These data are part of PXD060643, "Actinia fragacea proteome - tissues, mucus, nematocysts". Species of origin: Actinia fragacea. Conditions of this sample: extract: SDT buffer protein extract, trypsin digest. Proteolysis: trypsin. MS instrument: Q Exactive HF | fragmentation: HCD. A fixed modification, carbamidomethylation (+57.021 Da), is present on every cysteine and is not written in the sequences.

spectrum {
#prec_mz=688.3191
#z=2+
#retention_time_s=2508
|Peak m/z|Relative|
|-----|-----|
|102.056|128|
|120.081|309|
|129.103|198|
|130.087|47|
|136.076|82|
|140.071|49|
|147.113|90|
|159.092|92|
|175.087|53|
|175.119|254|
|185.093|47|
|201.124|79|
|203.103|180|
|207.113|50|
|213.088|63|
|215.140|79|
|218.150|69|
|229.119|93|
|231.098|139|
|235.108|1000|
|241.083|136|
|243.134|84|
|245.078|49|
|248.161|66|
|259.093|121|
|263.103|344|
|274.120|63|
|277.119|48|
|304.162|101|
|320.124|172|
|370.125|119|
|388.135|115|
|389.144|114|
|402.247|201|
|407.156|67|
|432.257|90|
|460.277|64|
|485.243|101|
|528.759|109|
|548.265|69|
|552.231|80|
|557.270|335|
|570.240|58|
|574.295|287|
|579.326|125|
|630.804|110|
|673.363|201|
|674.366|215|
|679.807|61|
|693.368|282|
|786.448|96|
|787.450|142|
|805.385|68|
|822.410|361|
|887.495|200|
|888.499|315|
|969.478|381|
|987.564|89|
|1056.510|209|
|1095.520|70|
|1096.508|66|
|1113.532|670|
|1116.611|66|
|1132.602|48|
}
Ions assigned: y1 +R at 175.119, y2 +E at 304.162, y3 +K at 432.257, y4 +F at 579.326, y5 +N at 693.368, y6 +E at 822.410, y7 +F at 969.478, y7²⁺ at 485.243, y8 +S at 1056.510, y8²⁺ at 528.759, y9 +G at 1113.532, y9²⁺ at 557.270, y10²⁺ +F at 630.804, b2 +DF at 263.103, b3 +G at 320.124, b4 +S at 407.156, y6-NH3 at 805.385, y9-H2O at 1095.520, y9-NH3 at 1096.508, y9-H2O²⁺ at 548.265, b4-H2O at 389.144, a2 at 235.108, parent-NH3²⁺ at 679.807, int FE at 277.119, E immonium at 102.056, F immonium at 120.081
Proposed peptide: DFGSFENFKER
Estimated confidence: 99%
Other possibilities: none
Chemical formula: C62H86N16O20 | Monoisotopic mass: 1374.6204 Da | Error: +2.3 ppm | Cleavages seen: 10 of 10 | Protein match: Superoxide dismutase (LOC116292528, A0A6P8HSS1) | Measured neutral mass: 1374.624 Da